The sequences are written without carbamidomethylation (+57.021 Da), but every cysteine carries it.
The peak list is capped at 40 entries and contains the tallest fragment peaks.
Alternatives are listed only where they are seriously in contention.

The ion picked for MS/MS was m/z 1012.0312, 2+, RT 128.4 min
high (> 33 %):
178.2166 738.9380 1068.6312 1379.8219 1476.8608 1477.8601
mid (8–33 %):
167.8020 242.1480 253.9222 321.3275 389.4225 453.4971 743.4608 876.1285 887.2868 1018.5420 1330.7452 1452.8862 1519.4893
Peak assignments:
| m/z | ion |
|---|---|
| 743.4608 | y6 |
| 1068.6312 | y9 +PVE |
| 1379.8219 | y12 +PTI |
| 1476.8608 | y13 +P |
| 738.9380 | y13²⁺ |
| 242.1480 | internal-LQ |
| 1477.8601 | y13 iso1 |
Interpretation: ESSDQPPTIPVEILQLEK
Posterior probability: 60%

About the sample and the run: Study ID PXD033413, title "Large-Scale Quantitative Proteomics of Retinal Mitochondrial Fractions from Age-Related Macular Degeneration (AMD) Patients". Sample from Homo sapiens. Conditions of this sample: material: retinal pigment epithelium, organelle-enriched fraction; clinical group: early AMD (Minnesota Grading System stage 2). enzyme=trypsin. Spectra from Orbitrap Fusion Lumos.